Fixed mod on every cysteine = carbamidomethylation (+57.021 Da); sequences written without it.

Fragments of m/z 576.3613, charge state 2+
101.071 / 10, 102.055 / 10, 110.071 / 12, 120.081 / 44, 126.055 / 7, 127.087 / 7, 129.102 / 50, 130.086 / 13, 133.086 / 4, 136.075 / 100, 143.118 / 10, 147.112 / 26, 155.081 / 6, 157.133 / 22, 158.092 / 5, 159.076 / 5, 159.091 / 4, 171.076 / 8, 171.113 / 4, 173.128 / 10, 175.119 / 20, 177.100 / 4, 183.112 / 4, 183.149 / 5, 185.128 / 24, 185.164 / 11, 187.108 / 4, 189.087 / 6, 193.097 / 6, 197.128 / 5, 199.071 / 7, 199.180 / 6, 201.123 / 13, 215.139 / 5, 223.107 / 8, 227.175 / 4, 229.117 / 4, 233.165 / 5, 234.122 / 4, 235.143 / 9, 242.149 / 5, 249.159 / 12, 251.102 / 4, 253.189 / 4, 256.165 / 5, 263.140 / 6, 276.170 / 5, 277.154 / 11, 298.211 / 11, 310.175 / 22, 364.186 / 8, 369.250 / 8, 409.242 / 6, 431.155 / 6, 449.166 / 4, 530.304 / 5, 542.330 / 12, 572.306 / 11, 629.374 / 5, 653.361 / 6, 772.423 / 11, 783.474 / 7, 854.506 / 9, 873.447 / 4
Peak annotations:
101.07 immonium Q
129.10 y1-18
130.09 y1-17
147.11 y1
157.13 a2
185.13 b2
298.21 b3
369.25 b4
542.33 y6
653.36 y7-17
783.47 y8
854.51 y9
Potential peptides:
1) ALLALQGPAAVK (good, 90%)
Molecular formula: C53H94N14O14
Share of listed intensity explained: 28%
Backbone bonds with an ion: 5 of 11
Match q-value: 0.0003
Measured neutral mass: 1150.708 Da
Order taken from the database: A1-L2, L5-Q6, G7-V11

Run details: Proteins were cut into peptides with trypsin. Tandem mass spectra were obtained on Q Exactive HF by means of HCD fragmentation.